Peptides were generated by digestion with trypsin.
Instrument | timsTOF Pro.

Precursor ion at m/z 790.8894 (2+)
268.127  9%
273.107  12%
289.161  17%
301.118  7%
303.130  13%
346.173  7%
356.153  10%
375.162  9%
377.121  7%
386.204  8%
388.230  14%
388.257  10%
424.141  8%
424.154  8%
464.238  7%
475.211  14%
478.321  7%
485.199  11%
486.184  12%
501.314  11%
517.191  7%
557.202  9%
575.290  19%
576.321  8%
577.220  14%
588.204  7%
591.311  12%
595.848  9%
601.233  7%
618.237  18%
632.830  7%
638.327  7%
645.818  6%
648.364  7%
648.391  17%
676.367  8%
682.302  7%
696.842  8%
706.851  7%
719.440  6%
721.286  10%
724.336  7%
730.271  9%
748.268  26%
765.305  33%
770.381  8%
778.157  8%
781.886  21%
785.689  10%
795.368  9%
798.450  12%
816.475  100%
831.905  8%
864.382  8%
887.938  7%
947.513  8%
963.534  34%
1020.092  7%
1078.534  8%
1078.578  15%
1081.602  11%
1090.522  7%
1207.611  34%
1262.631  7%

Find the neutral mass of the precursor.
Take the m/z, subtract 1.00728, multiply what remains by 2, and you get 1579.764 Da.

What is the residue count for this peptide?
The peptide has 14 residues.

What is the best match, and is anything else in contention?
TSNAEDFPAFIVNR
Est. probability: 0.99

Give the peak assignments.
- y(7), 816.475
- y(10), 1207.611
- y(8), 963.534
- b(7), 765.305
- b(7)-NH3, 748.268
- precursor-H2O^2, 781.886
- b(6), 618.237
- y(2), 289.161
- y(5), 648.391
- y(9), 1078.578
- y(3), 388.230
- b(3), 303.130
- b(5)-NH3, 486.184
- y(4), 501.314
- b(5)-H2O, 485.199
- b(4)-H2O, 356.153
- y(12)^2, 696.842

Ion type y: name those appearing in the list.
y2, y3, y4, y5, y7, y8, y9, y10 and y12.

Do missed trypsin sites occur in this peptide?
Missed sites: 0.

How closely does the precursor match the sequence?
Expected m/z 790.8888; deviation +0.7 ppm.

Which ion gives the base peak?
Assignment for m/z 816.475: y(7), i.e. the last 7 residues (PAFIVNR), charge 1+.